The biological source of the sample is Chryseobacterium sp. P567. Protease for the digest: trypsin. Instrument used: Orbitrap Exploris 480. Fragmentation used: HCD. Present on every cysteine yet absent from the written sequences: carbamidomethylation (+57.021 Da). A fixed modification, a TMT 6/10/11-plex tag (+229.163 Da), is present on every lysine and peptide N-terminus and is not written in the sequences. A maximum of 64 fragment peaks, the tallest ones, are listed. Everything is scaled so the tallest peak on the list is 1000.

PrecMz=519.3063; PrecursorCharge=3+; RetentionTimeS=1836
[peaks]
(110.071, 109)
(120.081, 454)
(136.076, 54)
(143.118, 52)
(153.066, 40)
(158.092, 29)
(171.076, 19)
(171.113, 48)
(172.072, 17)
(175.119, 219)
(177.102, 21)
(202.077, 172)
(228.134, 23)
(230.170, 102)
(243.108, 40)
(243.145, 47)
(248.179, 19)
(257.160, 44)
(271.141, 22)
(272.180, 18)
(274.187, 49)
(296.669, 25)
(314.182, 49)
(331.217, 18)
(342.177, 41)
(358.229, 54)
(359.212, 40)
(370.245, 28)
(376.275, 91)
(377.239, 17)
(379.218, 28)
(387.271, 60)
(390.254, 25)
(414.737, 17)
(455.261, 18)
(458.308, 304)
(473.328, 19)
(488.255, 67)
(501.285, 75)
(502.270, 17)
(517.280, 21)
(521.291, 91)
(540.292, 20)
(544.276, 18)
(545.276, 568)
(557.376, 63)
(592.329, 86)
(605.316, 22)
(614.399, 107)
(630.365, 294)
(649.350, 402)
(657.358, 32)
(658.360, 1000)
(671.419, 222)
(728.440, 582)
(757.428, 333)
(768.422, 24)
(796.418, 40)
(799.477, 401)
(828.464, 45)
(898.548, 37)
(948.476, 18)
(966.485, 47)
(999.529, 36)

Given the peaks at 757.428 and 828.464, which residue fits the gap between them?
The gap equals 71.036 and corresponds to alanine (A), which has a residue mass of 71.037.

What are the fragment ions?
143.118 = int. GI-CO, 158.092 = y1-NH3+, 171.113 = int. GI, 172.072 = int. GGG, 175.119 = y1+, 228.134 = int. VAG, 230.170 = intact tag, 243.108 = int. AGGG, 257.160 = y2-NH3+, 271.141 = int. GGGV, 274.187 = y2+, 331.217 = a1+, 359.212 = b1+, 370.245 = y3-NH3+, 387.271 = y3+, 458.308 = y4+, 488.255 = b2+, 517.280 = a3+, 545.276 = b3+, 557.376 = y5+, 614.399 = y6+, 630.365 = a4+, 658.360 = b4+, 671.419 = y7+, 728.440 = y8+, 757.428 = b5+, 799.477 = y9+, 828.464 = b6+, 898.548 = y10+, 999.529 = b9+

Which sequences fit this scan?
EEGIVAGGGVALVR, 99%

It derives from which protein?
Chaperonin GroEL (groL, A0AAD0YWA6, Chryseobacterium indologenes), residues 408 to 421 (not unique: other genes encoding it, 2).

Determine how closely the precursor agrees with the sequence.
By calculation the m/z is 519.3050, which means an error of +2.5 ppm.

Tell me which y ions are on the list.
y1, y2, y3, y4, y5, y6, y7, y8, y9 and y10.